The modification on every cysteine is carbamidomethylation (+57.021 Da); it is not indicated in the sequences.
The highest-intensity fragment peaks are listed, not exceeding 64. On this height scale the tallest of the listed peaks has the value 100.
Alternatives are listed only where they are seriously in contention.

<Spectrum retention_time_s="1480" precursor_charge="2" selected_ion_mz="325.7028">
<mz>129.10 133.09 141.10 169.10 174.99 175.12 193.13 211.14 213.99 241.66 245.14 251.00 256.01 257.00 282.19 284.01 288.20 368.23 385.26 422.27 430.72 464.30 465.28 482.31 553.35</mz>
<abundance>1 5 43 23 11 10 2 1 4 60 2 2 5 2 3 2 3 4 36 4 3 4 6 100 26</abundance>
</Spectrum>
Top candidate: PAPPLR 99%
PTMs: none | Theoretical neutral mass: 649.3911 Da | Intensity explained: 88% | Order taken from the database: none
Fragment annotation:
175.12	y1
288.20	y2
385.26	y3
482.31	y4
241.66	y4^2+
553.35	y5
169.10	b2
368.23	y3-NH3
464.30	y4-H2O
465.28	y4-NH3
141.10	a2
211.14	internal-PL

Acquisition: The sample was sourced from Homo sapiens. Method used for fragmentation: HCD.